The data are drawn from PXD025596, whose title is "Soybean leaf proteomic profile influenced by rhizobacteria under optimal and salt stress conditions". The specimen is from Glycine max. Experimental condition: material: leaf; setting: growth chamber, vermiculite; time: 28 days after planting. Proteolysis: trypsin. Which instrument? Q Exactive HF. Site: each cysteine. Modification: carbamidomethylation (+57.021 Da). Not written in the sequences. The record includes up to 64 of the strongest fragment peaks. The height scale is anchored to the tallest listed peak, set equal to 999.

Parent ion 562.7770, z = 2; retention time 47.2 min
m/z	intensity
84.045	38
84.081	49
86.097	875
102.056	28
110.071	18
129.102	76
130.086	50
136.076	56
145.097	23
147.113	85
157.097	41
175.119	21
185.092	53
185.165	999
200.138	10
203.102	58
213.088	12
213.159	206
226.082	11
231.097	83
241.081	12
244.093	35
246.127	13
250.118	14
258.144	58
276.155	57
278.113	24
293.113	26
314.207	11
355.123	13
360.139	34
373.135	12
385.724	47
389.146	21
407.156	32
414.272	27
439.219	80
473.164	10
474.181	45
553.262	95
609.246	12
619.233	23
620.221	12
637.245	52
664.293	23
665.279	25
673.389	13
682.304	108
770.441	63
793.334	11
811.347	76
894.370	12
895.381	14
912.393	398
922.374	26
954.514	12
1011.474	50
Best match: LVTEENYEK (confidence 99%)
Modified residues: none; Elemental formula: C49H77N11O19; Calculated monoisotopic mass: 1123.5397 Da; Precursor mass error: -0.2 ppm; Matched intensity: 87%; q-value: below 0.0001; From protein: Malic enzyme (LOC100784112, I1MM08); Species: Glycine max; Precursor neutral mass: 1123.539 Da; Order not fixed by the main ion series: L1-V2
Fragment matches:
147.113	y1+
276.155	y2+
439.219	y3+
553.262	y4+
682.304	y5+
811.347	y6+
912.393	y7+
213.159	b2+
314.207	b3+
129.102	y1-H2O+
130.086	y1-NH3+
258.144	y2-H2O+
664.293	y5-H2O+
665.279	y5-NH3+
793.334	y6-H2O+
185.165	a2+
203.102	int(TE-CO)
213.088	int(TE-H2O)
226.082	int(EN-H2O)
231.097	int(TE)
244.093	int(EN)
250.118	int(NY-CO)
278.113	int(NY)
293.113	int(YE)
355.123	int(EEN-H2O)
360.139	int(TEE)
373.135	int(EEN)
389.146	int(ENY-H2O)
407.156	int(ENY)
474.181	int(TEEN)
84.045	imm E-H2O
84.081	imm K-NH3
86.097	imm L/I
102.056	imm E
136.076	imm Y